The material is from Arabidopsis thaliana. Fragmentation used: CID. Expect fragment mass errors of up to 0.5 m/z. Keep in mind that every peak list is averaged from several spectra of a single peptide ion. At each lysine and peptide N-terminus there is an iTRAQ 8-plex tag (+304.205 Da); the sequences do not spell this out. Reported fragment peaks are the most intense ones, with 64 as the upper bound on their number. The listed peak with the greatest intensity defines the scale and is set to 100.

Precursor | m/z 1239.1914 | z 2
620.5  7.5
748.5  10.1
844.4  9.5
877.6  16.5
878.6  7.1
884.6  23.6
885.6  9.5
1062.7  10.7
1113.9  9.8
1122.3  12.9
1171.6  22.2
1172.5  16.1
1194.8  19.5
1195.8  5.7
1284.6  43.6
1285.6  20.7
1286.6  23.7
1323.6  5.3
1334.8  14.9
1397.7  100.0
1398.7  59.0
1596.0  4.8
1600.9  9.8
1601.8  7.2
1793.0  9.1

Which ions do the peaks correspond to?
884.6 y6, 1600.9 y12, 620.5 b3 +LAM, 748.5 b4 +Q, 877.6 b5 +E, 1171.6 b7 +FM[Oxidation], 1284.6 b8 +I, 1397.7 b9 +L, 1793.0 b14, 1062.7 y8-H2O, 878.6 b5 M+1, 885.6 y6 M+1, 1172.5 b7 M+1, 1285.6 b8 M+1, 1398.7 b9 M+1, 1601.8 y12 M+1

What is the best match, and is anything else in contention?
LAMQEFM[Oxidation]ILPVGAASFK
P(correct): 0.99

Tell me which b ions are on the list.
b3, b4, b5, b7, b8, b9 and b14.

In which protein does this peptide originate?
Bifunctional enolase 2/transcriptional activator (ENO2, P25696), residues 168 to 184.

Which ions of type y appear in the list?
y6 and y12.

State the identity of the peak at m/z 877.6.
Peak m/z 877.6 -> b5: the first 5 residues (LAMQE), charge 1+.